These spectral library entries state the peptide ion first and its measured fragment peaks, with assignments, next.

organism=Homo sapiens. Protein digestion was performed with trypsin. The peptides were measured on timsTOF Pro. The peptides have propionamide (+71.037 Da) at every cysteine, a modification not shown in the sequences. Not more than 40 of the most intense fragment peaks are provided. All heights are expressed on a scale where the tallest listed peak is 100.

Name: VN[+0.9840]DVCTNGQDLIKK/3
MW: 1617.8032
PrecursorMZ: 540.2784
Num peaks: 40
275.211 17 y2
330.131 43 b3
388.292 27 y3
399.153 23
401.207 32
482.187 17
500.276 17 y9-NH3++
501.382 26 y4
505.180 22
517.204 25
535.221 23
544.724 17
575.252 16
579.293 24
587.304 36 y10-NH3++
595.815 87 y10++
605.225 19
616.403 81 y5
645.352 42 y11++
645.844 24
671.352 16
673.385 17
690.248 31
694.854 24
702.863 33 y12++
742.371 27
744.465 28 y6
751.863 50 y13-NH3++
753.371 18
760.377 93 y13++
760.879 100 y13++ M+1
801.482 77 y7
820.404 17
898.499 16 y8-NH3
915.526 82 y8
999.550 40 y9-NH3
1001.547 20
1016.575 96 y9
1190.630 24 y10
1191.624 39
Confidence: 99%